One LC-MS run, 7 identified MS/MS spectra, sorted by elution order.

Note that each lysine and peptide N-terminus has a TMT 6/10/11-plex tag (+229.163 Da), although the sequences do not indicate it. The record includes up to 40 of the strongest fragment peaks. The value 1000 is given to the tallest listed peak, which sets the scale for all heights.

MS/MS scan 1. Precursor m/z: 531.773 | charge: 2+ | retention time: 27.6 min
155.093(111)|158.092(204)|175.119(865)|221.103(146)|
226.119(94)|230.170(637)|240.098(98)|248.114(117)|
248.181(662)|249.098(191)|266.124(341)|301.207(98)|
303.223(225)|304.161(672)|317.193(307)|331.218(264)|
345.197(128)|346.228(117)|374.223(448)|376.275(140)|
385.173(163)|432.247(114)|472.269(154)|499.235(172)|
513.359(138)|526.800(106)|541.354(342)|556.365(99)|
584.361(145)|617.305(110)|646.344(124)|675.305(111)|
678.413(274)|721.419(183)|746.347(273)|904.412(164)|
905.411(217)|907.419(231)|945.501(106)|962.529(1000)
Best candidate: SEGNEAAR
Reliability: strong
Monoisotopic mass: 1061.5304 Da
Stretches of unproven order: S1-N4
Peaks accounted for: 175.119 is y1, 317.193 is y3, 617.305 is b4, 746.347 is b5, 158.092 is y1-NH3, 230.170 is whole tag

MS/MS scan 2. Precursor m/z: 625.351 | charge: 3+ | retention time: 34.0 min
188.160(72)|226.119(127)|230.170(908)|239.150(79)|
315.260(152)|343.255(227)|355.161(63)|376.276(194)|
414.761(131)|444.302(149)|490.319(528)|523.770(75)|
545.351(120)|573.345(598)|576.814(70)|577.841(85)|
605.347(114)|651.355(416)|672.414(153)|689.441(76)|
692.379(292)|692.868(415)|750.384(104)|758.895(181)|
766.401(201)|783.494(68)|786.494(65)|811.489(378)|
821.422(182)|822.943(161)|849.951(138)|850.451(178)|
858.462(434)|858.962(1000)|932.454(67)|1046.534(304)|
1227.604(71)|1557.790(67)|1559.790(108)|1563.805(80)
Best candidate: LTEVRPQESDNK
Reliability: very strong
Monoisotopic mass: 1873.0311 Da
Stretches of unproven order: P6-Q7
Peaks accounted for: 376.276 is y1, 490.319 is y2, 605.347 is y3, 692.379 is y4, 821.422 is y5, 1046.534 is y7, 523.770 is y7^2, 651.355 is y9^2, 766.401 is y11^2, 343.255 is b1, 444.302 is b2, 573.345 is b3, 672.414 is b4, 414.761 is b5^2, 692.868 is b10^2, 932.454 is y6-NH3, 811.489 is b5-NH3, 315.260 is a1, 545.351 is a3, 226.119 is internal PQ, 355.161 is internal PQE, 230.170 is whole tag

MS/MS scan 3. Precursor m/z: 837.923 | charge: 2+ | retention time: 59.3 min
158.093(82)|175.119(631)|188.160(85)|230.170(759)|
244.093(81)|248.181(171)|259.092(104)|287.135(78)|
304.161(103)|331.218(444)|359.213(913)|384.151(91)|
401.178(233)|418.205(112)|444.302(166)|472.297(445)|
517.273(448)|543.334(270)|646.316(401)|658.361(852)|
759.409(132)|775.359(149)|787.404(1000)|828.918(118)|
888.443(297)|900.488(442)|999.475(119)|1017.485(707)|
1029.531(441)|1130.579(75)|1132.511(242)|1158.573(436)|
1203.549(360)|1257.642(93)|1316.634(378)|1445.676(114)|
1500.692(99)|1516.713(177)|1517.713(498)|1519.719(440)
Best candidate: ELADEIEEVNER
Reliability: very strong
Monoisotopic mass: 1673.8311 Da
Stretches of unproven order: none
Peaks accounted for: 175.119 is y1, 304.161 is y2, 418.205 is y3, 517.273 is y4, 646.316 is y5, 775.359 is y6, 888.443 is y7, 1017.485 is y8, 1132.511 is y9, 1203.549 is y10, 1316.634 is y11, 359.213 is b1, 472.297 is b2, 543.334 is b3, 658.361 is b4, 787.404 is b5, 900.488 is b6, 1029.531 is b7, 1158.573 is b8, 1257.642 is b9, 158.093 is y1-NH3, 287.135 is y2-NH3, 401.178 is y3-NH3, 999.475 is y8-H2O, 331.218 is a1, 444.302 is a2, 759.409 is a5, 1130.579 is a8, 828.918 is precursor-H2O^2, 244.093 is internal NE, 259.092 is internal EE, 230.170 is whole tag

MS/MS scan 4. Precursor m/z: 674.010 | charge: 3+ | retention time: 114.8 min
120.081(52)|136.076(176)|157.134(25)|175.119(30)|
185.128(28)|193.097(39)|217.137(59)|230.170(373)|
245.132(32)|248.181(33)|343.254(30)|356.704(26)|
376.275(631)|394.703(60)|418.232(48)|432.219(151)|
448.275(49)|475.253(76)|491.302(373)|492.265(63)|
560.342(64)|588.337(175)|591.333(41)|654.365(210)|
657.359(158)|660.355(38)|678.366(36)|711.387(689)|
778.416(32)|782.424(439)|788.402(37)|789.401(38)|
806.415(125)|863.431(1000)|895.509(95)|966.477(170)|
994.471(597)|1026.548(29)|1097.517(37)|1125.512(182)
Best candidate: GMGLSMGMMLAGYDK
Reliability: very strong
Monoisotopic mass: 2019.0067 Da
Stretches of unproven order: G1-M2, S5-M6
Peaks accounted for: 376.275 is y1, 491.302 is y2, 654.365 is y3, 711.387 is y4, 782.424 is y5, 895.509 is y6, 1026.548 is y7, 418.232 is b2, 475.253 is b3, 588.337 is b4, 806.415 is b6, 863.431 is b7, 994.471 is b8, 1125.512 is b9, 657.359 is b5-H2O, 788.402 is b6-H2O, 560.342 is a4, 778.416 is a6, 966.477 is a8, 1097.517 is a9, 157.134 is internal LA-CO, 185.128 is internal LA, 217.137 is internal ML-CO, 245.132 is internal ML, 136.076 is imm Y, 230.170 is whole tag, 789.401 is b6-H2O M+1

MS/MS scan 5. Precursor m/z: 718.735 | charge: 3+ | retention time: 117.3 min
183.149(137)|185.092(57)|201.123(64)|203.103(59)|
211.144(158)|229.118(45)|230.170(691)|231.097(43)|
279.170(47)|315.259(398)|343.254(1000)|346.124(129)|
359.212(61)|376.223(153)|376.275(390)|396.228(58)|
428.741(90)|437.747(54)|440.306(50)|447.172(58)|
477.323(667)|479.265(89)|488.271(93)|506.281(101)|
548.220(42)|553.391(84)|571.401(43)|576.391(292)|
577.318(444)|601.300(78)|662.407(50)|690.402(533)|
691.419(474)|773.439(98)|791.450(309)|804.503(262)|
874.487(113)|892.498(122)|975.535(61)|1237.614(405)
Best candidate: EFAITTTEDILDVTK
Reliability: very strong
Monoisotopic mass: 2153.1873 Da
Stretches of unproven order: T7-D9
Peaks accounted for: 376.275 is y1, 477.323 is y2, 576.391 is y3, 691.419 is y4, 804.503 is y5, 359.212 is b1, 506.281 is b2, 577.318 is b3, 690.402 is b4, 791.450 is b5, 892.498 is b6, 1237.614 is b9, 488.271 is b2-H2O, 773.439 is b5-H2O, 874.487 is b6-H2O, 975.535 is b7-H2O, 662.407 is a4, 185.092 is internal TT-H2O, 201.123 is internal VT, 203.103 is internal TT, 229.118 is internal DI, 231.097 is internal TE, 346.124 is internal TED, 447.172 is internal TTED, 230.170 is whole tag

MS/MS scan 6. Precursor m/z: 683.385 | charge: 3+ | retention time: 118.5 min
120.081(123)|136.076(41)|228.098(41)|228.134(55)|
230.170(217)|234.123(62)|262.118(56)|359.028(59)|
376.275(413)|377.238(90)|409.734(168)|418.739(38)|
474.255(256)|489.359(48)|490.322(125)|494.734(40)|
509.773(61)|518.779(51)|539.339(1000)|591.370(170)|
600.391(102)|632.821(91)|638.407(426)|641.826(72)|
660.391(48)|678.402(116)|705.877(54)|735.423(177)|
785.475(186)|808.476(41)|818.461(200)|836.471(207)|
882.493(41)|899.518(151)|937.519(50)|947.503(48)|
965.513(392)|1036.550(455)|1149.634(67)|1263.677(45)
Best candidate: FLTSGTEALNFVYK
Reliability: very strong
Monoisotopic mass: 2047.1396 Da
Stretches of unproven order: none
Peaks accounted for: 376.275 is y1, 539.339 is y2, 638.407 is y3, 785.475 is y4, 899.518 is y5, 377.238 is b1, 490.322 is b2, 591.370 is b3, 678.402 is b4, 735.423 is b5, 836.471 is b6, 965.513 is b7, 1036.550 is b8, 1149.634 is b9, 1263.677 is b10, 882.493 is y5-NH3, 660.391 is b4-H2O, 818.461 is b6-H2O, 947.503 is b7-H2O, 808.476 is a6, 937.519 is a7, 228.134 is internal LN, 234.123 is internal NF-CO, 262.118 is internal NF, 120.081 is imm F, 136.076 is imm Y, 230.170 is whole tag

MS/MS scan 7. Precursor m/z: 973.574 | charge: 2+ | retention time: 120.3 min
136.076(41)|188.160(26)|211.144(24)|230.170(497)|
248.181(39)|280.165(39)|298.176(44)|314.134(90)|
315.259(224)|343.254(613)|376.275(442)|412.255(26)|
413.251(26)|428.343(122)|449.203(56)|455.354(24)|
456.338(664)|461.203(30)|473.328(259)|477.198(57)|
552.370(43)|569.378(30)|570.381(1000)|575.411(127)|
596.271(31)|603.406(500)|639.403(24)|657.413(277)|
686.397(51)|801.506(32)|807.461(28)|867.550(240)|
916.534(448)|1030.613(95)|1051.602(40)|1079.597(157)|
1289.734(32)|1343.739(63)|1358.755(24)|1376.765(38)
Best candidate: LIFPTDYPLSPPK
Reliability: very strong
Monoisotopic mass: 1945.1330 Da
Stretches of unproven order: P4-T5, P8-L9
Peaks accounted for: 376.275 is y1, 473.328 is y2, 570.381 is y3, 657.413 is y4, 867.550 is y6, 1030.613 is y7, 1343.739 is y10, 343.254 is b1, 456.338 is b2, 603.406 is b3, 801.506 is b5, 916.534 is b6, 1079.597 is b7, 1289.734 is b9, 1376.765 is b10, 552.370 is y3-H2O, 639.403 is y4-H2O, 1358.755 is b10-H2O, 315.259 is a1, 428.343 is a2, 575.411 is a3, 1051.602 is a7, 211.144 is internal PL, 280.165 is internal PLS-H2O, 298.176 is internal PLS, 314.134 is internal PTD, 461.203 is internal FPTD, 477.198 is internal PTDY, 136.076 is imm Y, 230.170 is whole tag

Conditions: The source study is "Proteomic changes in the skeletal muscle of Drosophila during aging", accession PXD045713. Taxonomy: Drosophila melanogaster. Sample conditions: run type: fraction series; strain: w1118; material: thorax (skeletal muscle), male; mixed conditions: age 1 week and 8 weeks; fraction: 14. The digest was prepared with trypsin. Instrument and fragmentation method: Orbitrap Fusion, HCD.